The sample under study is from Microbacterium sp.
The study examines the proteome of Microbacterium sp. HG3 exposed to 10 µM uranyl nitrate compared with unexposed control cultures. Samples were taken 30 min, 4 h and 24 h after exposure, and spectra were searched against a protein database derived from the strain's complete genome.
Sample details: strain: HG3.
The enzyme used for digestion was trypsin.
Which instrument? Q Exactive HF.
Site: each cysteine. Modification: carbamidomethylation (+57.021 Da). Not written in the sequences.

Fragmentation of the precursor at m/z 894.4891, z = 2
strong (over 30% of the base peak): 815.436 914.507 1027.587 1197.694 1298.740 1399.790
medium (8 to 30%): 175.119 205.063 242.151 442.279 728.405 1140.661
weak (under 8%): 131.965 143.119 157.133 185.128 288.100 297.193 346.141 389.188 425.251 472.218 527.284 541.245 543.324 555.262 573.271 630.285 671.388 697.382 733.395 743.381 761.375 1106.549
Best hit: ALGM[Oxidation]TTGIIVSGQTPAVR - 0.99
Modified residues: oxidation on M4; Chemical formula: C76H134N22O25S; Calculated monoisotopic mass: 1786.9611 Da; Bond coverage: 14 of 17; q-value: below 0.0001; From protein: Protein translocase subunit SecA (secA, A0AAJ5V9M0); Order not fixed by the main ion series: A1-L2, P15-V17
Labelled peaks: y10+ = 1027.587; y9+ = 914.507; y8+ = 815.436; y12+ = 1197.694; y13+ = 1298.740; y14+ = 1399.790; y4+ = 442.279; y7+ = 728.405; b3+ = 242.151; y11+ = 1140.661; y1+ = 175.119; internal GM[Oxidation] = 205.063; b4+ = 389.188; b8-H2O+ = 743.381; b2+ = 185.128; a2+ = 157.133; b6-H2O+ = 573.271; a8+ = 733.395; y4-NH3+ = 425.251; b8+ = 761.375; y6+ = 671.388; b6-CH4SO+ = 527.284; y5+ = 543.324; b7-H2O+ = 630.285; b5-H2O+ = 472.218